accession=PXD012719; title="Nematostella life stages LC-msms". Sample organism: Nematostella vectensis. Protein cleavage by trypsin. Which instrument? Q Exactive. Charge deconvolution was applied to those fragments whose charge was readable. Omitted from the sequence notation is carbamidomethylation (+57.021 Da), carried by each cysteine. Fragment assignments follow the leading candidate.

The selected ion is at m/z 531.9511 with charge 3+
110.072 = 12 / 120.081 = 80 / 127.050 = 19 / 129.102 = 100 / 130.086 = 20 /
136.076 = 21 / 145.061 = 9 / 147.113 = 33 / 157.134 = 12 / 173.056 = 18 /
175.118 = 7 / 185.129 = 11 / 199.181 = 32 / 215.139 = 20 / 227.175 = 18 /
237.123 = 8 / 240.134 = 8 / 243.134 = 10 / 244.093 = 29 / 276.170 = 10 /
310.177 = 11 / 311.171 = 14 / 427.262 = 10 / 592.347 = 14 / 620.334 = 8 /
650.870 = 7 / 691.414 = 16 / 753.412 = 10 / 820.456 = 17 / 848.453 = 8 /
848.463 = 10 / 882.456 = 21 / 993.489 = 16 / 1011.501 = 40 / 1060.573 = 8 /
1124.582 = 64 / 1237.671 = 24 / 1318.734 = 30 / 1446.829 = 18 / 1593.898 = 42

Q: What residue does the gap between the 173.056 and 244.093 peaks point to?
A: That is a gap of 71.037, so it matches alanine (A) (residue mass 71.037).

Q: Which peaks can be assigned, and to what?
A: 129.10 y1-H2O, 1124.58 y9, 1011.50 y8, 147.11 y1, 244.09 b3, 1237.67 y10, 136.08 imm. Y, 882.46 y7, 130.09 y1-NH3, 173.06 b2, 993.49 y8-H2O, 310.18 y2, 753.41 y6, 145.06 a2

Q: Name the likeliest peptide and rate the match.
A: {"GDALILEETDKVYK": 0.99}

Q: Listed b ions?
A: b2 and b3.

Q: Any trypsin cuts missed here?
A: Number missed: 1, directly after K11.

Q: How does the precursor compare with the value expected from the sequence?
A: Error in ppm: +1.1 (calculated m/z 531.9505).